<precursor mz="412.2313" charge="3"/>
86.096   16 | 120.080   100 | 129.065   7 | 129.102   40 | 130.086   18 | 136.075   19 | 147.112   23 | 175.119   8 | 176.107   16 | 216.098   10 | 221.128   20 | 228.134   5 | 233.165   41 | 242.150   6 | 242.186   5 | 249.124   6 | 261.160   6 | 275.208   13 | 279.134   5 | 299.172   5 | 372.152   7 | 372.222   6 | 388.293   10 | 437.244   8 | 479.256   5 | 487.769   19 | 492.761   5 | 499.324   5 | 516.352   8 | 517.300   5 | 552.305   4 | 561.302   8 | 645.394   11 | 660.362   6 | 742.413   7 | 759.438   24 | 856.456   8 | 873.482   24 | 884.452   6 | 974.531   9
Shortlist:
1) LFTNNEQLKK - 99%
PTMs: none
Elemental formula: C55H91N15O17
Error: +0.3 ppm
Bonds covered: 9 of 9
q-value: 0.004
From protein: Aldehyde dehydrogenase (KIW84_071226, A0A9D4ZSW1)
Residues: 440-449
Organism: Pisum sativum
Observed mass: 1233.672 Da
Cleavage: one end was not made by the enzyme
Order taken from the database: none
Interpreted peaks:
imm(L/I): 86.10
imm(F): 120.08
y1-H2O: 129.10
y1-NH3: 130.09
y1: 147.11
int TN: 216.10
int FT-CO: 221.13
a2: 233.17
int QL: 242.15
int LK: 242.19
int FT: 249.12
b2: 261.16
y2: 275.21
int NEQ: 372.15
y3: 388.29
y7++: 437.24
y8-NH3++: 479.26
y8++: 487.77
y4-NH3: 499.32
y4: 516.35
y9++: 561.30
y5: 645.39
y6-NH3: 742.41
y6: 759.44
y7-NH3: 856.46
y7: 873.48
y8: 974.53

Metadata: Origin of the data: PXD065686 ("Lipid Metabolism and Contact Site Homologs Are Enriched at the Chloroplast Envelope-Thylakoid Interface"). Sample from Lathyrus oleraceus. Recorded for this sample: material: chloroplast membrane fraction; extract: sucrose gradient membrane fraction, in-gel tryptic digest. The sample was digested using trypsin. What were the spectra measured on? Orbitrap Eclipse.